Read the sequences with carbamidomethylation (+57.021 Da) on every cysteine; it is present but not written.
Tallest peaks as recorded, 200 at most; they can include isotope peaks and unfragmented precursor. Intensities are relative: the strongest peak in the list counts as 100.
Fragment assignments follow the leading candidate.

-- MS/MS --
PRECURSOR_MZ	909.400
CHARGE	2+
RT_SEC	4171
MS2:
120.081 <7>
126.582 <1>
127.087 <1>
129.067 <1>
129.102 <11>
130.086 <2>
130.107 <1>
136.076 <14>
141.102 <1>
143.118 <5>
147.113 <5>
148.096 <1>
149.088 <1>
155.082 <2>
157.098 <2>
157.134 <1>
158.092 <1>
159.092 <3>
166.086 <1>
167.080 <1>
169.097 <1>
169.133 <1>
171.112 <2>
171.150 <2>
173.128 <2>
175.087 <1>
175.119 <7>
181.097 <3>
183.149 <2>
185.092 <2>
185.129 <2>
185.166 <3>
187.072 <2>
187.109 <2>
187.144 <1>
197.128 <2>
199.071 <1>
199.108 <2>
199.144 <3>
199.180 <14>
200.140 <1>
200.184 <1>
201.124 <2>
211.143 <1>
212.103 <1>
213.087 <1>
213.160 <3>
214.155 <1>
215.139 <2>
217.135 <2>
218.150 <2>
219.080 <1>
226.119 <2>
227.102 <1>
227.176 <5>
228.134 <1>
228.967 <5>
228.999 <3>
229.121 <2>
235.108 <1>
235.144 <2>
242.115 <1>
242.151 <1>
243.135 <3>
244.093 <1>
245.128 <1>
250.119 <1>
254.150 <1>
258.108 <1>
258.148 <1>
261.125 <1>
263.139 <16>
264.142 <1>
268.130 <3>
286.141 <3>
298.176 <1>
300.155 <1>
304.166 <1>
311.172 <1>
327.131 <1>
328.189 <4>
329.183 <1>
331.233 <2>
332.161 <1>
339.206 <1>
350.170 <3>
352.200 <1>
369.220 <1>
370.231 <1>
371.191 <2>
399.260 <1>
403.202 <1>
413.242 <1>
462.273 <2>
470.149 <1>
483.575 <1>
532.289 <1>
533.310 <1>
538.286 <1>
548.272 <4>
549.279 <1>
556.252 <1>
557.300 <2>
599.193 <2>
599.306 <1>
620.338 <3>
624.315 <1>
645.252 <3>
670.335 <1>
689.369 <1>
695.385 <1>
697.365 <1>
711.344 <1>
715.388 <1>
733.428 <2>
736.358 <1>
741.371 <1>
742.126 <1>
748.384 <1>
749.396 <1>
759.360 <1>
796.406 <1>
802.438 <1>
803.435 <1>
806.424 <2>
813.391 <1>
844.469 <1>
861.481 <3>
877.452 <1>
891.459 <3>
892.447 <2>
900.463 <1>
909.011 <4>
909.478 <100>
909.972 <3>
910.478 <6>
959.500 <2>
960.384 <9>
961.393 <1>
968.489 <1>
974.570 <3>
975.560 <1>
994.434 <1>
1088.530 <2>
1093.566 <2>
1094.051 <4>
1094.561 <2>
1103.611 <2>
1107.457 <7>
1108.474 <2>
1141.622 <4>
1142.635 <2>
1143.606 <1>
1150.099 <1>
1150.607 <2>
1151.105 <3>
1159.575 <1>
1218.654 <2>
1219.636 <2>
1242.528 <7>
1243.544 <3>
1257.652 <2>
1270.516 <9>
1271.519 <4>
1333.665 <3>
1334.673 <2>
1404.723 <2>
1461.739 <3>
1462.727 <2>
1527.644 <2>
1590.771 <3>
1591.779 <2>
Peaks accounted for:
mz,ion
120.081,Imm-F
136.076,Imm-Y
166.086,y1
245.128,y2-H2O
263.139,y2
264.142,y2 M+1
268.130,internal-PTS-H2O
286.141,internal-PTS
332.161,y3-H2O
350.170,y3
548.272,y5
549.279,y5 M+1
645.252,b5
711.344,y6
960.384,b8
961.393,b8 M+1
1107.457,b9
1242.528,a10
1270.516,b10
1271.519,b10 M+1
Shortlist:
- RDEEDSIDFYPTSPF	75%
Observed mass: 1816.785 Da

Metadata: The sample: organism: Metallosphaera javensis; material: whole cells; treatment: none (host monoculture). Peptides were generated by digestion with trypsin. How were the spectra acquired? On Orbitrap Exploris 480, using HCD.